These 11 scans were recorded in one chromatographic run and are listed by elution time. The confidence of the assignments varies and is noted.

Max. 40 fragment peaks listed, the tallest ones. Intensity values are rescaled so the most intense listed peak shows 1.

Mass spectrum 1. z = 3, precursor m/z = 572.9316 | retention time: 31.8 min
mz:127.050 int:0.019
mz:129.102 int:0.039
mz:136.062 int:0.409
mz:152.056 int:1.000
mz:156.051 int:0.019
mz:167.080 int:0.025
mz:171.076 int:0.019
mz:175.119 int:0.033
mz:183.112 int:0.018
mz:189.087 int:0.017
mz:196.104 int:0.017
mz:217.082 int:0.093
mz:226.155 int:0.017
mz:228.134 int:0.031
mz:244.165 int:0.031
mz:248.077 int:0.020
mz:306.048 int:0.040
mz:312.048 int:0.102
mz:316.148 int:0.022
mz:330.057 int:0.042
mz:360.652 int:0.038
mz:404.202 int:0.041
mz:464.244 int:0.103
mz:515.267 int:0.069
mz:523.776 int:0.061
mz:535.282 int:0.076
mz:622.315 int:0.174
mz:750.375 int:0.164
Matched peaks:
mz,ion
175.119,y1 +R
464.244,y4 +TST
535.282,y5 +A
622.315,y6 +S
750.375,y8 +GA
189.087,b2 +TS
171.076,b2-H2O
Likeliest peptide: TSPTVAT[Phospho]QTGASATSTR (doubtful); else TSPT[Phospho]VATQTGASATSTR (doubtful); else TS[Phospho]PTVATQTGASATSTR (doubtful); else TSPTVATQT[Phospho]GASATSTR (doubtful)
These differ only in where the modification sits.

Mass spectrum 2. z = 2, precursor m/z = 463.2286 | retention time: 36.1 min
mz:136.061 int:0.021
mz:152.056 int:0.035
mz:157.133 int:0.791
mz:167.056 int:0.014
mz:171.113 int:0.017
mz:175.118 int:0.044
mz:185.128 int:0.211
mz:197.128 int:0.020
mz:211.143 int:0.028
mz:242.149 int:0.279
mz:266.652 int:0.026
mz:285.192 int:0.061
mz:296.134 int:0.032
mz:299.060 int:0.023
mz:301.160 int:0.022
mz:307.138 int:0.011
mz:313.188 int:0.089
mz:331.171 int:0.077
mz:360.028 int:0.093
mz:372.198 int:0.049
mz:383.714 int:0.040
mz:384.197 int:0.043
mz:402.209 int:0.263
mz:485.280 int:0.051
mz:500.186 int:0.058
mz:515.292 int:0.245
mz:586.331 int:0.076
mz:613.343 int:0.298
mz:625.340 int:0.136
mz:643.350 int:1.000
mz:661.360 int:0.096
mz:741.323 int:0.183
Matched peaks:
mz,ion
175.118,y1 +R
500.186,y4 +AS[Phospho]S
307.138,y5++ +L
741.323,y7 +GA
185.128,b2 +AI
242.149,b3 +G
313.188,b4 +A
331.171,y3-H3PO4
402.209,y4-H3PO4
515.292,y5-H3PO4
586.331,y6-H3PO4
643.350,y7-H3PO4
157.133,a2
285.192,a4
171.113,int. IG
Likeliest peptide: AIGALAS[Phospho]SR (tentative); else AIGALASS[Phospho]R (tentative)
These differ only in where the modification sits.

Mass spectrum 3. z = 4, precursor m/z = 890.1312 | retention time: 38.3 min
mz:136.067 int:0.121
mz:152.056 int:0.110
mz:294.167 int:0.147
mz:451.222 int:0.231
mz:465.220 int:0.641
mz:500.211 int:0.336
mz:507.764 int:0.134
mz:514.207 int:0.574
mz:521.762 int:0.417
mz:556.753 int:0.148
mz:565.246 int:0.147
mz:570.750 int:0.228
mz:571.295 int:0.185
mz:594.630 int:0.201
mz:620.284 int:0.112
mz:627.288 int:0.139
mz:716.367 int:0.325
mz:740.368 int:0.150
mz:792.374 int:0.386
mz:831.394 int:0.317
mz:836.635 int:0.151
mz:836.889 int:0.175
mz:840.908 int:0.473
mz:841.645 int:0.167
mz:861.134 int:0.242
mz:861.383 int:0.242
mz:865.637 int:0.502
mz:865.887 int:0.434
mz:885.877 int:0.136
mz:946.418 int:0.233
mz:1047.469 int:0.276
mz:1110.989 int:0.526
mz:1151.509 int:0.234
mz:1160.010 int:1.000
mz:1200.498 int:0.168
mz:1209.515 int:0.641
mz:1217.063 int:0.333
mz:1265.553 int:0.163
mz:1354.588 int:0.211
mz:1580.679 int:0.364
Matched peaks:
mz,ion
716.367,y6
831.394,y7 +D
946.418,y8 +D
1047.469,y9 +T
1354.588,y12 +GSY
1580.679,y14 +PE
1209.515,y21++
294.167,b2 +RH
514.207,b8++
570.750,b9++ +L
620.284,b10++ +V
1110.989,y20-H3PO4++
1200.498,y21-H2O++
1217.063,y22-H3PO4++
565.246,b5-H3PO4
792.374,b7-H3PO4
465.220,b8-H3PO4++
521.762,b9-H3PO4++
571.295,b10-H3PO4++
865.637,p-H3PO4++++
885.877,p-NH3++++
865.887,p-H3PO4++++ M+1
Likeliest peptide: RHS[Phospho]SDINHLVTQGRES[Phospho]PEGSYTDDANQEVR (tentative); else RHSS[Phospho]DINHLVTQGRES[Phospho]PEGSYTDDANQEVR (tentative)
These differ only in where the modification sits.

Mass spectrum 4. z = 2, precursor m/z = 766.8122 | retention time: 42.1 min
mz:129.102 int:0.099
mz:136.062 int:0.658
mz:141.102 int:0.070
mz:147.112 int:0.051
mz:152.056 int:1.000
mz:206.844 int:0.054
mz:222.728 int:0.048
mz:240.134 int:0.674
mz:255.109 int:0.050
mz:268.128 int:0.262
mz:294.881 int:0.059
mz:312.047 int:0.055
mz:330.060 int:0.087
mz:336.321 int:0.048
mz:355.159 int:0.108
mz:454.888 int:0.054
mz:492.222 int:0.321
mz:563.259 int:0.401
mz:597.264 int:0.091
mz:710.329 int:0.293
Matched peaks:
mz,ion
147.112,y1 +K
492.222,y5
563.259,y6 +A
710.329,y7 +F
129.102,y1-H2O
268.128,b3-H3PO4
355.159,b4-H3PO4
597.264,b6-H3PO4
Likeliest peptide: [Acetyl]-GS[Phospho]VSNQQFAGGC[Carbamidomethyl]AK (tentative); else [Acetyl]-GSVS[Phospho]NQQFAGGC[Carbamidomethyl]AK (tentative)
These differ only in where the modification sits.

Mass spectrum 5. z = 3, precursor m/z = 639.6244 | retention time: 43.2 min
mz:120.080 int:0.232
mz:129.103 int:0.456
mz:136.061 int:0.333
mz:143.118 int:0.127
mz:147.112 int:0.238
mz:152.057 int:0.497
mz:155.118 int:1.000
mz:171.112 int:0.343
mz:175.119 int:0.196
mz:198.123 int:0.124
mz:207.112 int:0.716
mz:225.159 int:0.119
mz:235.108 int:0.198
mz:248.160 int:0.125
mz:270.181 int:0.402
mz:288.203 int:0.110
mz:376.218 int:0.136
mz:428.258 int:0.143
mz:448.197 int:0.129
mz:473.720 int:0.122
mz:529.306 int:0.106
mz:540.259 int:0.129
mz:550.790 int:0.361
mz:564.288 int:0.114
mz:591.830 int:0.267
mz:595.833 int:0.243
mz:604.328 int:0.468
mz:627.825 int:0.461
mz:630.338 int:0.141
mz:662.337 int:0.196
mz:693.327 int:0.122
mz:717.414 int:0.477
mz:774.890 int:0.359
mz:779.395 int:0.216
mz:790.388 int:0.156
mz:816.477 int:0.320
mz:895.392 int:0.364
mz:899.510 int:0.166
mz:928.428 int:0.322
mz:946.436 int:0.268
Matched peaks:
mz,ion
147.112,y1 +K
248.160,y2 +T
376.218,y3 +Q
604.328,y5 +LD
717.414,y6 +I
816.477,y7 +V
550.790,y9++ +HM[Oxidation]
627.825,y11++ +PG
129.103,y1-H2O
899.510,y8-CH4SO
662.337,y12-H3PO4++
Likeliest peptide: IS[Phospho]SKS[Phospho]PGHM[Oxidation]VILDQTK (tentative); else ISS[Phospho]KS[Phospho]PGHM[Oxidation]VILDQTK (doubtful)
These differ only in where the modification sits.

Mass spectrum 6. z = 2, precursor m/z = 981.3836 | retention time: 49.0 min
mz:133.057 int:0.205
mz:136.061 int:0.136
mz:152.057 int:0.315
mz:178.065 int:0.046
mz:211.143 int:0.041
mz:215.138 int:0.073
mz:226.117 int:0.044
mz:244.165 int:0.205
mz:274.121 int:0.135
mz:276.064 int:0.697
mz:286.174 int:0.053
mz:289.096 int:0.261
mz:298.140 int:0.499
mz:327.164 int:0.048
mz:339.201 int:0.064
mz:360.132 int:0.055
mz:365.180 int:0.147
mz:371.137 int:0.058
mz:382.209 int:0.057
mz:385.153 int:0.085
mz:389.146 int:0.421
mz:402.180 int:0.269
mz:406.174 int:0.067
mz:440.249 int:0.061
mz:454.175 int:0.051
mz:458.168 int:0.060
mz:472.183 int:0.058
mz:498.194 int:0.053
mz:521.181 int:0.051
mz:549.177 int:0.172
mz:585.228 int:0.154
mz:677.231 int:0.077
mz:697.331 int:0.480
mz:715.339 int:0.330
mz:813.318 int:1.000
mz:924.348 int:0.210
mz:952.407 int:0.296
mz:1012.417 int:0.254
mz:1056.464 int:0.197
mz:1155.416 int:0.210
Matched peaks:
mz,ion
244.165,y2 +PK
498.194,y4 +SS[Phospho]
585.228,y5 +S
813.318,y7 +PM
1012.417,y9 +AQ
276.064,b2 +DC[Carbamidomethyl]
389.146,b3 +L
549.177,b4 +C[Carbamidomethyl]
677.231,b5 +Q
715.339,y7-H3PO4
924.348,y8-NH3
1155.416,y10-NH3
371.137,b3-H2O
521.181,a4
226.117,int. QP
274.121,int. C[Carbamidomethyl]L
289.096,int. C[Carbamidomethyl]Q
360.132,int. C[Carbamidomethyl]AQ
402.180,int. LC[Carbamidomethyl]Q
Likeliest peptide: DC[Carbamidomethyl]LC[Carbamidomethyl]QLC[Carbamidomethyl]AQPMSSS[Phospho]PK (fairly confident); else DC[Carbamidomethyl]LC[Carbamidomethyl]QLC[Carbamidomethyl]AQPMSS[Phospho]SPK (doubtful)
These differ only in where the modification sits.
Theoretical neutral mass: 1960.7552 Da

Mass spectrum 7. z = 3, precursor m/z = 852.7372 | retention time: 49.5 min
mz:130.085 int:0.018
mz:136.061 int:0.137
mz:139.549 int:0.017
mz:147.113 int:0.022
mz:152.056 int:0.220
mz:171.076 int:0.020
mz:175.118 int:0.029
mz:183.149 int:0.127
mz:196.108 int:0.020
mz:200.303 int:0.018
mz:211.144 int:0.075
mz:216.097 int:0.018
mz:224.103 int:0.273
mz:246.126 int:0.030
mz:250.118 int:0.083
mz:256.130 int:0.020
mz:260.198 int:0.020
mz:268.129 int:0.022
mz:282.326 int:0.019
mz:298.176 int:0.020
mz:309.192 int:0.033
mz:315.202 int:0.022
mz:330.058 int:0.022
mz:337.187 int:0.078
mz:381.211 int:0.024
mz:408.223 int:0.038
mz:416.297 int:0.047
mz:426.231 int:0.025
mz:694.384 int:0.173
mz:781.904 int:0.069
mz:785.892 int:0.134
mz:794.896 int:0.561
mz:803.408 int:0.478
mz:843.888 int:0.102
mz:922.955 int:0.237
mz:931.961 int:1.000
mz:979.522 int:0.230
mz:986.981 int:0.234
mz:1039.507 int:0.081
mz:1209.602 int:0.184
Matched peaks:
mz,ion
147.113,y1 +K
260.198,y2 +L
416.297,y3 +R
694.384,y5 +YD
979.522,y8 +GLD
1209.602,y10 +TE
931.961,y17++
1039.507,y19++ +SQ
130.085,y1-NH3
922.955,y17-H2O++
986.981,y18-H2O++
171.076,b2-H3PO4
268.129,b3-H3PO4
381.211,b4-H3PO4
183.149,int. PL-CO
211.144,int. PL
216.097,int. SQ
256.130,int. PSA
298.176,int. PLS
426.231,int. PLSQ
Likeliest peptide: ST[Phospho]PLSQPSANGVQTEGLDYDRLK (leaning); else S[Phospho]TPLSQPSANGVQTEGLDYDRLK (doubtful)
These differ only in where the modification sits.

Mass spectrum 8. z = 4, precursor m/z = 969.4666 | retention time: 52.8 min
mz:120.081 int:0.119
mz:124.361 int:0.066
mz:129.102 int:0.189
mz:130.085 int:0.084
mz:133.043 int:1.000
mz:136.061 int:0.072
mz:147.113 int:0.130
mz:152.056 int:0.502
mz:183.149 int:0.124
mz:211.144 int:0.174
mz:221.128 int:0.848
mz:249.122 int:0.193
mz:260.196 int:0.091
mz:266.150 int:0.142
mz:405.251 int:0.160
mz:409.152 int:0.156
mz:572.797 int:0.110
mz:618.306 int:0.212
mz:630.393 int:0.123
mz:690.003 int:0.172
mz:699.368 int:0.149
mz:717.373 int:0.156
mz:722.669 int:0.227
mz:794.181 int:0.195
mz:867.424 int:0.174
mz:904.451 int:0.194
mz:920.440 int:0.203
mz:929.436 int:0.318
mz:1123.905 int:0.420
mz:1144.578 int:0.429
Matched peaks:
mz,ion
147.113,y1 +K
260.196,y2 +L
618.306,y5 +DNE
717.373,y6 +V
1144.578,y10
572.797,y10++
722.669,y20+++
867.424,y33++++
249.122,b2 +TF
409.152,b3 +C[Carbamidomethyl]
129.102,y1-H2O
130.085,y1-NH3
699.368,y6-H2O
929.436,y18-H3PO4++
221.128,a2
183.149,int. PL-CO
211.144,int. PL
405.251,int. PPPL
630.393,int. PPPLPK
120.081,imm(F)
133.043,imm(C(cam))
Likeliest peptide: TFC[Carbamidomethyl]PPPLPKPSSTTPTPLVSETGGNS[Phospho]PSDKVDNELK (doubtful); else TFC[Carbamidomethyl]PPPLPKPSSTTPTPLVS[Phospho]ETGGNSPSDKVDNELK (doubtful); else TFC[Carbamidomethyl]PPPLPKPSSTTPT[Phospho]PLVSETGGNSPSDKVDNELK (doubtful); else TFC[Carbamidomethyl]PPPLPKPSSTT[Phospho]PTPLVSETGGNSPSDKVDNELK (doubtful)
These differ only in where the modification sits.

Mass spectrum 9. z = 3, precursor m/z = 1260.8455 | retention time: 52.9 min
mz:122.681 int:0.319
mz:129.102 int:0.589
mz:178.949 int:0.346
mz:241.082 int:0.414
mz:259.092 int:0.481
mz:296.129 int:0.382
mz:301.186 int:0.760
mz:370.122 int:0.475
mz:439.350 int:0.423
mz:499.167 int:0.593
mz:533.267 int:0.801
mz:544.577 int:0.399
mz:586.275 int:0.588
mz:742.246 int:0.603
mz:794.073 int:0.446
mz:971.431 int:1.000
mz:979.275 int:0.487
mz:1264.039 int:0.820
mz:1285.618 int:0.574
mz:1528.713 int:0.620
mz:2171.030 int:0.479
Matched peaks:
mz,ion
301.186,y3 +PGK
241.082,b2 +[Gln->pyro-Glu]-QE
370.122,b3 +E
499.167,b4 +E
742.246,b6 +QD
129.102,y1-H2O
533.267,y5-H3PO4
1285.618,y12-H3PO4
971.431,y18-H3PO4++
259.092,int. EE
Likeliest peptide: [Gln->pyro-Glu]-QEEEQDLDGEKGPSSEGPEEEDGEGFSFKYS[Phospho]PGK (tentative)

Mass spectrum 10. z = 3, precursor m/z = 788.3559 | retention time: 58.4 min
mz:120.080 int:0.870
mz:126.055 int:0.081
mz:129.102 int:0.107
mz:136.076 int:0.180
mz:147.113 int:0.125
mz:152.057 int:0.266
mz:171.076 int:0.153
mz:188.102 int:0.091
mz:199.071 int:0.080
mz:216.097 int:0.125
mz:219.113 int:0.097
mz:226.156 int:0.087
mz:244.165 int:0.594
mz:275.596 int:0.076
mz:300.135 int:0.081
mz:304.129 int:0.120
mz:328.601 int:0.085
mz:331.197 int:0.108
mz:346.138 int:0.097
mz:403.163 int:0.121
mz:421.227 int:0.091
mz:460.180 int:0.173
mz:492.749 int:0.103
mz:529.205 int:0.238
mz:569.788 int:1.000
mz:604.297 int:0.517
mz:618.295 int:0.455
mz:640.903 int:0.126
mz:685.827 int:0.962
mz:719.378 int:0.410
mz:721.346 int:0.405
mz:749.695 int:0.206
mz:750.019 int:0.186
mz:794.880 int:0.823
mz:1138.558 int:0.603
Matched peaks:
mz,ion
147.113,y1 +K
244.165,y2 +P
331.197,y3 +S
719.378,y7
492.749,y10++ +GAH
1138.558,y12 +PG
569.788,y12++
216.097,b2 +QS
129.102,y1-H2O
226.156,y2-H2O
604.297,y13-H3PO4++
685.827,y14-H3PO4++
721.346,y15-H3PO4++
794.880,y16-H3PO4++
199.071,b2-NH3
346.138,b3-NH3
403.163,b4-NH3
460.180,b5-NH3
188.102,a2
219.113,int. FA
120.080,imm(F)
136.076,imm(Y)
Likeliest peptide: QSFGGSLFAYS[Phospho]PGGAHGMLSSPK (confident)
Theoretical neutral mass: 2362.0453 Da

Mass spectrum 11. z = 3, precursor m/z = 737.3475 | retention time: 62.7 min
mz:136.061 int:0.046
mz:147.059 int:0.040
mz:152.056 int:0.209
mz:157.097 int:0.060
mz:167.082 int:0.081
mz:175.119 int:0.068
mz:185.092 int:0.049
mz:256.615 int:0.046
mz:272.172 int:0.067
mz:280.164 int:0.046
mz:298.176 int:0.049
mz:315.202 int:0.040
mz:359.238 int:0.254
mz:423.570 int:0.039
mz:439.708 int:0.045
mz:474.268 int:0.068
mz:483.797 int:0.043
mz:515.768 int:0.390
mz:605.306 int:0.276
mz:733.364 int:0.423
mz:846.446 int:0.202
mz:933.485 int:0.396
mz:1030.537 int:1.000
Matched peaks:
mz,ion
175.119,y1 +R
359.238,y3 +AL
474.268,y4 +D
605.306,y5 +M
733.364,y6 +Q
846.446,y7 +L
933.485,y8 +S
1030.537,y9 +P
515.768,y9++
157.097,int. PS-CO
167.082,int. PS-H2O
185.092,int. PS
280.164,int. LPS-H2O
298.176,int. LPS
Likeliest peptide: SNS[Phospho]PTHYSLLPSLQMDALR (tentative); else S[Phospho]NSPTHYSLLPSLQMDALR (doubtful); else SNSPTHYS[Phospho]LLPSLQMDALR (doubtful); else SNSPT[Phospho]HYSLLPSLQMDALR (doubtful)
These differ only in where the modification sits.

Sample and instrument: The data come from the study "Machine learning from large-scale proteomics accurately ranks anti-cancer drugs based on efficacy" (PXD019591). Derived from Homo sapiens. Recorded for this sample: material: cancer cell line. Peptides were produced with trypsin as the protease. Data acquired on Q Exactive Plus.